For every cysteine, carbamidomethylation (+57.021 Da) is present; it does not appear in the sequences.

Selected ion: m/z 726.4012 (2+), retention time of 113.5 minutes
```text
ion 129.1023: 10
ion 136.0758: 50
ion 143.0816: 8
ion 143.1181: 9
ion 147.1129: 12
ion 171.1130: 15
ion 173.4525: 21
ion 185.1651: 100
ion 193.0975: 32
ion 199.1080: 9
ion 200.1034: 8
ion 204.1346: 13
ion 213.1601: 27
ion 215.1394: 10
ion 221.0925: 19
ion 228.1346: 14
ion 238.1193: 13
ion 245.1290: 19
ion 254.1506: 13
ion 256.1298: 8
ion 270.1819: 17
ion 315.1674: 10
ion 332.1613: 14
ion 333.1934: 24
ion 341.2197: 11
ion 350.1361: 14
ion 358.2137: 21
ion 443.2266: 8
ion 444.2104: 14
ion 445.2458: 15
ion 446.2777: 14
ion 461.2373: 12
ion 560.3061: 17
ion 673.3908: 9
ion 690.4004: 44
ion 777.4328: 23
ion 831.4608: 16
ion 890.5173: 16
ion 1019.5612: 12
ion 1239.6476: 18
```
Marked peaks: 147.1129 = y1, 333.1934 = y2, 446.2777 = y3, 690.4004 = y5, 777.4328 = y6, 890.5173 = y7, 1019.5612 = y8, 1239.6476 = y10, 213.1601 = b2, 270.1819 = b3, 129.1023 = y1-H2O, 185.1651 = a2, 193.0975 = int GY-CO, 221.0925 = int GY, 245.1290 = int PF, 332.1613 = int SPF, 350.1361 = int GYE, 358.2137 = int PFL, 445.2458 = int ISPF, 136.0758 = Y immonium
Suggested sequence: LVGYEISPFLWK
Estimated probability: 99%
Elemental formula: C73H106N14O17
Theoretical neutral mass: 1450.7860 Da
Matched intensity: 68%
Cleavages seen: 9 of 11
Precursor neutral mass: 1450.788 Da
Probable second peptide in the scan: AAGYGLGGILTPTGLGTIVQEGK, 3+, precursor 725.07. Ions: 143.0816 = b2, 200.1034 = b3, 204.1346 = y2, 461.2373 = y4, 560.3061 = y5, 673.3908 = y6, 831.4608 = y8

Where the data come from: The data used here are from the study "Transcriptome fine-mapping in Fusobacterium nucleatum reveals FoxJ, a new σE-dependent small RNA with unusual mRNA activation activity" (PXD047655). Species sampled: Fusobacterium nucleatum subsp. nucleatum ATCC 23726. Sample conditions: strain: ATCC 23726; material: cells; genome: NZ_CP028109.1. Enzymatic digestion was performed using trypsin. Peptides were fragmented with HCD and the spectra were recorded on Orbitrap Fusion.